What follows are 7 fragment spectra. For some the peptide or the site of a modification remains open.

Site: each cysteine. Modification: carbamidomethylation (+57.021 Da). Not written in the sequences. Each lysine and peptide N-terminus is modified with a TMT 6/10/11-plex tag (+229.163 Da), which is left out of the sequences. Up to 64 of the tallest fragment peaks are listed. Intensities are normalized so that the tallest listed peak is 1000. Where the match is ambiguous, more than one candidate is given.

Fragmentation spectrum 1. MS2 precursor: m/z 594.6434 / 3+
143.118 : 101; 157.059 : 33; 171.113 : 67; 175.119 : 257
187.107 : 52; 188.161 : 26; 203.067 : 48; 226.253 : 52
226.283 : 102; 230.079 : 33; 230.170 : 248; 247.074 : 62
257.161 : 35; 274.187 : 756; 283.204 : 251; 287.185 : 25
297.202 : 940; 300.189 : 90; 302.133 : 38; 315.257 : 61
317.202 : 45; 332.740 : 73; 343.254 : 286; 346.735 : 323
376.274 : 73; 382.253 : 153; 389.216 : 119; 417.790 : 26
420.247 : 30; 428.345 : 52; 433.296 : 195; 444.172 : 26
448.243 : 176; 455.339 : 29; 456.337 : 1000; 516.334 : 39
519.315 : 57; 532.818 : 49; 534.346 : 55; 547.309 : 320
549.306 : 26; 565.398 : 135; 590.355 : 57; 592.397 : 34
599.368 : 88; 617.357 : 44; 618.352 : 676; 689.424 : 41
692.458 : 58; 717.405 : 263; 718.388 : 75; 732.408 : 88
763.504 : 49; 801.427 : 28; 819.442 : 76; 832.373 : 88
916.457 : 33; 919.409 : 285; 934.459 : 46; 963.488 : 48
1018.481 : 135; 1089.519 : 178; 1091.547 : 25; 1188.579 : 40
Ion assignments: 376.274 y(1) +K, 433.296 y(2) +G, 534.346 y(3) +T, 732.408 y(5) +DT[Dehydrated], 819.442 y(6) +S, 934.459 y(7) +D, 317.202 b(1) +S, 448.243 b(2) +M, 547.309 b(3) +V, 618.352 b(4) +A, 717.405 b(5) +V, 963.488 b(7) +MD, 516.334 y(3)-H2O, 599.368 y(4)-H2O, 300.189 y(4)-H2O²⁺, 801.427 y(6)-H2O, 916.457 y(7)-H2O, 420.247 a(2), 519.315 a(3), 590.355 a(4), 689.424 a(5), 230.170 whole tag
Proposed sequence: SMVAVMDSDT[Dehydrated]TGK
How sure: 0.75
Alternative assignments: SMVAVMDSD[Dehydrated]TTGK, probability 0.05

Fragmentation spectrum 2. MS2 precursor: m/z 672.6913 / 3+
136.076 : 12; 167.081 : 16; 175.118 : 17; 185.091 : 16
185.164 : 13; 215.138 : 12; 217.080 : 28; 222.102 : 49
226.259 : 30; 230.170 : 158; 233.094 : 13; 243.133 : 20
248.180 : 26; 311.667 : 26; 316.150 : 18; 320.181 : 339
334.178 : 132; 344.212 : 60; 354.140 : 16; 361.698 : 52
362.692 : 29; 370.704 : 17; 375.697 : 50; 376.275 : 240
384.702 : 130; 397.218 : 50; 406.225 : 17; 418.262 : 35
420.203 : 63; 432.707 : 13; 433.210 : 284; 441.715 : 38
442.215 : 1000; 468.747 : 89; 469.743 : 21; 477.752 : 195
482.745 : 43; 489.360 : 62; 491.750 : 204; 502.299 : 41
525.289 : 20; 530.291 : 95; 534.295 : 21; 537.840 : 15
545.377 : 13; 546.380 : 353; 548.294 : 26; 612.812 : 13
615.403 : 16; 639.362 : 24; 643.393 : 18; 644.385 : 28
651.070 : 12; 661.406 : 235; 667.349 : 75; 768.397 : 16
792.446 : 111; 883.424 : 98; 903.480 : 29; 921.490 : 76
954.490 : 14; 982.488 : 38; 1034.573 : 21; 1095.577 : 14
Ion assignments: 376.275 y(1) +K, 489.360 y(2) +I, 546.380 y(3) +G, 661.406 y(4) +N[Deamidated], 792.446 y(5) +M, 921.490 y(6) +E, 1034.573 y(7) +I, 344.212 b(1) +N, 530.291 b(2) +W, 667.349 b(3) +H, 334.178 b(3)²⁺, 768.397 b(4) +T, 384.702 b(4)²⁺, 883.424 b(5) +D, 442.215 b(5)²⁺, 982.488 b(6) +V, 491.750 b(6)²⁺, 1095.577 b(7) +I, 548.294 b(7)²⁺, 612.812 b(8)²⁺ +E, 643.393 y(4)-H2O, 644.385 y(4)-NH3, 903.480 y(6)-H2O, 375.697 b(4)-H2O²⁺, 433.210 b(5)-H2O²⁺, 482.745 b(6)-H2O²⁺, 502.299 a(2), 954.490 a(6), 215.138 int. IE-CO, 217.080 int. TD, 243.133 int. IE, 316.150 int. TDV, 354.140 int. HTD, 230.170 whole tag
Proposed sequence: NWHTDVIEMN[Deamidated]GIK
How sure: 0.99
Alternative assignments: none close

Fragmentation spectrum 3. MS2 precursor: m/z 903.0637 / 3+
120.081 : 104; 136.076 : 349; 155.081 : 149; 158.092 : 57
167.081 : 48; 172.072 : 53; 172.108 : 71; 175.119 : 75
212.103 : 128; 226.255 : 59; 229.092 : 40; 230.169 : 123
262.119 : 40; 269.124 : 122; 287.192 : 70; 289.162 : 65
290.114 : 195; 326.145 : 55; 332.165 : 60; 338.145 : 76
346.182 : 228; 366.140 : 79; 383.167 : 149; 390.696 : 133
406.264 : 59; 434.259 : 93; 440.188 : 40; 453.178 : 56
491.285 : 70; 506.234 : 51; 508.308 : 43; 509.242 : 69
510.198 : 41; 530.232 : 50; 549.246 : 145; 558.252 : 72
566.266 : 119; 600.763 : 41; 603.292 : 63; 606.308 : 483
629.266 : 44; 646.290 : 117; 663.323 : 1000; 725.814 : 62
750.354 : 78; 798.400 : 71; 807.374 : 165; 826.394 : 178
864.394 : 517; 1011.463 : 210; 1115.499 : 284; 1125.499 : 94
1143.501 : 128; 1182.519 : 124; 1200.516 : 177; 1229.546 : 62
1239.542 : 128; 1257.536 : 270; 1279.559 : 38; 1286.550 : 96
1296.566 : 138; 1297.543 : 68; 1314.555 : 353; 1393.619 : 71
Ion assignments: 175.119 y(1) +R, 289.162 y(3) +GG, 346.182 y(4) +G, 509.242 y(5) +Y, 566.266 y(6) +G, 332.165 y(7)²⁺ +P, 750.354 y(8) +S, 807.374 y(9) +G, 864.394 y(10) +G, 1011.463 y(11) +F, 506.234 y(11)²⁺, 1125.499 y(12) +N, 1182.519 y(13) +G, 1239.542 y(14) +G, 1296.566 y(15) +G, 1393.619 y(16) +P, 287.192 b(1) +G, 434.259 b(2) +F, 491.285 b(3) +G, 606.308 b(4) +D, 663.323 b(5) +G, 826.394 b(6) +Y, 1143.501 b(9) +N[Ammonia-loss]GY, 1200.516 b(10) +G, 1257.536 b(11) +G, 1314.555 b(12) +G, 158.092 y(1)-NH3, 549.246 y(6)-NH3, 646.290 y(7)-NH3, 1279.559 y(15)-NH3, 1297.543 b(12)-NH3, 406.264 a(2), 798.400 a(6), 1115.499 a(9), 1229.546 a(11), 155.081 int. GP, 172.072 int. GN, 212.103 int. GGP, 229.092 int. GGN, 262.119 int. NF, 269.124 int. GGGP, 383.167 int. PGGGN, 530.232 int. PGGGNF, 120.081 imm. F, 136.076 imm. Y, 230.169 whole tag
Proposed sequence: GFGDGYN[Ammonia-loss]GYGGGPGGGNFGGSPGYGGGR
How sure: 0.70
Alternative assignments: none close

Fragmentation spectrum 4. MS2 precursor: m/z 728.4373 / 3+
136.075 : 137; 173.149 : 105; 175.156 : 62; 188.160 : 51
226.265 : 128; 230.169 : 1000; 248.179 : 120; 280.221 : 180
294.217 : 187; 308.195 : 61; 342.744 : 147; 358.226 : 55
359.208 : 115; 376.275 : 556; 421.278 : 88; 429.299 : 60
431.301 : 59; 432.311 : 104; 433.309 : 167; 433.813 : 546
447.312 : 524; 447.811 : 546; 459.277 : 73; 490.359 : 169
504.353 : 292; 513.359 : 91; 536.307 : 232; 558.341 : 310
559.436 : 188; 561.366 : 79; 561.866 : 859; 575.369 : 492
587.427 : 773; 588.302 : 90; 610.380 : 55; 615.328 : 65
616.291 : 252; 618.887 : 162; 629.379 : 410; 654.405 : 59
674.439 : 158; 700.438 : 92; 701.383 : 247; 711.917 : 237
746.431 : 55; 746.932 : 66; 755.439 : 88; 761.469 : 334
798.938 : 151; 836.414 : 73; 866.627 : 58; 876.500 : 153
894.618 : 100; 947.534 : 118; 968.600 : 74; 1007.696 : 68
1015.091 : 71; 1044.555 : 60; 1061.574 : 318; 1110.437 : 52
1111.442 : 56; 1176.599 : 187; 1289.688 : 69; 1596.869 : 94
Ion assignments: 376.275 y(1) +K, 447.312 y(2) +A, 575.369 y(3) +Q, 674.439 y(4) +V, 761.469 y(5) +S, 876.500 y(6) +D, 947.534 y(7) +A, 1061.574 y(8) +N, 1176.599 y(9) +N[Deamidated], 1289.688 y(10) +L, 1596.869 y(13) +PPL, 798.938 y(13)²⁺, 587.427 b(1) +K, 294.217 b(1)²⁺, 342.744 b(2)²⁺ +P, 894.618 b(4) +PL, 447.811 b(4)²⁺, 1007.696 b(5) +L, 504.353 b(5)²⁺, 561.866 b(6)²⁺ +N[Deamidated], 618.887 b(7)²⁺ +N, 654.405 b(8)²⁺ +A, 711.917 b(9)²⁺ +D, 755.439 b(10)²⁺ +S, 429.299 y(2)-H2O, 558.341 y(3)-NH3, 1044.555 y(8)-NH3, 610.380 b(7)-NH3²⁺, 746.431 b(10)-H2O²⁺, 559.436 a(1), 308.195 int. PPL, 421.278 int. PPLL, 536.307 int. PPLLN[Deamidated], 230.169 whole tag, 746.932 b(10)-H2O²⁺ iso1
Proposed sequence: KPPLLN[Deamidated]NADSVQAK
How sure: 0.99
Alternative assignments: none close

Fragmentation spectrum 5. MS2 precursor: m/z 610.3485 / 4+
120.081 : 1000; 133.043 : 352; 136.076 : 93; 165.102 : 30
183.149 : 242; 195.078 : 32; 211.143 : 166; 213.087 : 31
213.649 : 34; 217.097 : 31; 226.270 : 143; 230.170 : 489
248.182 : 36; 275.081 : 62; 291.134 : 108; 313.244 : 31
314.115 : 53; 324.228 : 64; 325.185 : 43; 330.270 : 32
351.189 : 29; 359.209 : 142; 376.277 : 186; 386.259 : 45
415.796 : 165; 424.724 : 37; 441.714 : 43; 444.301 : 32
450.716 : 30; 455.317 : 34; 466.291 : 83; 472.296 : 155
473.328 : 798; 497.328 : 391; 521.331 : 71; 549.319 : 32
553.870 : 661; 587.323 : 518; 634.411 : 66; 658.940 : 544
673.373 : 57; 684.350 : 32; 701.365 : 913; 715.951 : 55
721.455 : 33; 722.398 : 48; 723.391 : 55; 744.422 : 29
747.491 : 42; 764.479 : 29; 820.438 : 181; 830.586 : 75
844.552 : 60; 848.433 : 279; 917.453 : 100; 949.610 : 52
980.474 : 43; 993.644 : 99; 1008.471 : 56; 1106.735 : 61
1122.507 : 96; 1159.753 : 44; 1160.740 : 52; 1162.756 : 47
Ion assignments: 376.277 y(1) +K, 473.328 y(2) +P, 830.586 y(3) +K, 415.796 y(3)²⁺, 993.644 y(4) +Y, 497.328 y(4)²⁺, 1106.735 y(5) +I, 553.870 y(5)²⁺, 658.940 y(7)²⁺ +PI, 715.951 y(8)²⁺ +N, 359.209 b(1) +E, 472.296 b(2) +L, 587.323 b(3) +D, 701.365 b(4) +N, 848.433 b(5) +F, 1008.471 b(6) +C, 1122.507 b(7) +N, 455.317 y(2)-H2O, 444.301 a(2), 673.373 a(4), 820.438 a(5), 980.474 a(6), 183.149 int. PI-CO, 211.143 int. PI, 275.081 int. CN, 324.228 int. PII, 325.185 int. NPI, 521.331 int. YK, 634.411 int. IYK, 747.491 int. IIYK, 844.552 int. PIIYK, 120.081 imm. F, 133.043 imm. C(cam), 136.076 imm. Y, 230.170 whole tag
Proposed sequence: ELDNFCNPIIYKPK
How sure: 0.99
Alternative assignments: none close

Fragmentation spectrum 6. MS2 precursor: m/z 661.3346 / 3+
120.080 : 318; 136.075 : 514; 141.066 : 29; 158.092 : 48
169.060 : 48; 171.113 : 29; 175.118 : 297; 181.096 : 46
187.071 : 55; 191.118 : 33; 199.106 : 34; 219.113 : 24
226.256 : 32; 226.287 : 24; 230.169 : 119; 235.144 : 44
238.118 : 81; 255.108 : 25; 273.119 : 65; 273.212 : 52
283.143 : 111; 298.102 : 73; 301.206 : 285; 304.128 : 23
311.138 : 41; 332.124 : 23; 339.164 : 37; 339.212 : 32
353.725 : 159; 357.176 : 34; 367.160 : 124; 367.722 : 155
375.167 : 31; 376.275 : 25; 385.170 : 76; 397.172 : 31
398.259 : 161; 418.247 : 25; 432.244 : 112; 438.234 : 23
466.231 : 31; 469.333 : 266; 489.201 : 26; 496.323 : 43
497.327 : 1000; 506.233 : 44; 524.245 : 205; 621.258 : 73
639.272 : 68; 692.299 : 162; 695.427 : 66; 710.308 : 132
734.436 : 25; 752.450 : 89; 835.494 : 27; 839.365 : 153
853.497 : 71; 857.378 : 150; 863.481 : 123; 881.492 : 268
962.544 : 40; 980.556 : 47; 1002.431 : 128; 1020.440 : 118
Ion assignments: nothing assigned
Proposed sequence: none found

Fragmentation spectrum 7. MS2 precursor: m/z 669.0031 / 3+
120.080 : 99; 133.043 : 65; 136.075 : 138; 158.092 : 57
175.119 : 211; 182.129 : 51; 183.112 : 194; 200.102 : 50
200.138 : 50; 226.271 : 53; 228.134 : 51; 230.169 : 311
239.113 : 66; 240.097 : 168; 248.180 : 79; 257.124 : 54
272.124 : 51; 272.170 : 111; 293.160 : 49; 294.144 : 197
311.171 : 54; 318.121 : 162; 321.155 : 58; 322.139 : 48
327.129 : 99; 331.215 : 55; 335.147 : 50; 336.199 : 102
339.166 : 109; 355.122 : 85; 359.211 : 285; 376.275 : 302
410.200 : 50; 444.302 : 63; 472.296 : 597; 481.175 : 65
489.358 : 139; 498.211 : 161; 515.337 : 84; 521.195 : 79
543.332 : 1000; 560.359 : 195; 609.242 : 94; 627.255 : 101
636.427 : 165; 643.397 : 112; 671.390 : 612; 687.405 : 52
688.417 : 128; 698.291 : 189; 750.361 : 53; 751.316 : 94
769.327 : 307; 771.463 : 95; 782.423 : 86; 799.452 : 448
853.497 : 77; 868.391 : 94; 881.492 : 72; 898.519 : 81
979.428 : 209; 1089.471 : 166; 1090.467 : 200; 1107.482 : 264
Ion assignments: 175.119 y(1) +R, 335.147 y(2) +C, 498.211 y(3) +Y, 627.255 y(4) +E, 698.291 y(5) +A, 769.327 y(6) +A, 868.391 y(7) +V, 979.428 y(8) +Q[Ammonia-loss], 1107.482 y(9) +Q, 359.211 b(1) +E, 472.296 b(2) +L, 543.332 b(3) +A, 671.390 b(4) +Q, 799.452 b(5) +Q, 898.519 b(6) +V, 158.092 y(1)-NH3, 318.121 y(2)-NH3, 609.242 y(4)-H2O, 751.316 y(6)-H2O, 1089.471 y(9)-H2O, 1090.467 y(9)-NH3, 782.423 b(5)-NH3, 881.492 b(6)-NH3, 331.215 a(1), 444.302 a(2), 515.337 a(3), 643.397 a(4), 200.102 int. AQ, 200.138 int. QV-CO, 228.134 int. QV, 240.097 int. QQ[Ammonia-loss], 257.124 int. QQ, 272.124 int. AAE, 339.166 int. VQQ[Ammonia-loss], 410.200 int. QQ[Ammonia-loss]VA, 133.043 imm. C(cam), 136.075 imm. Y, 230.169 whole tag
Proposed sequence: ELAQQVQQ[Ammonia-loss]VAAEYCR
How sure: 0.50
Alternative assignments: ELAQQVQ[Ammonia-loss]QVAAEYCR, probability 0.20

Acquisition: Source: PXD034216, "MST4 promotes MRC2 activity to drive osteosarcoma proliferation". Biological source: Homo sapiens. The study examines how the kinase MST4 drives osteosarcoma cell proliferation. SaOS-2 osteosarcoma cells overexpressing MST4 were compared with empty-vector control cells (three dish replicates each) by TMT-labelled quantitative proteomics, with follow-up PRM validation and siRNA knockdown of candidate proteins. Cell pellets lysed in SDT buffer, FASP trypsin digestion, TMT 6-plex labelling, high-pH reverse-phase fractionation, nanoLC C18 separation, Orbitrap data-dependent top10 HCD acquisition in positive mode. Sample details: strain: SaOS-2; material: osteosarcoma cells; tmt mix: MST4 overexpression and empty vector control, three replicates each. For digestion, trypsin was used. The spectra come from Orbitrap Fusion, and fragmentation was by HCD.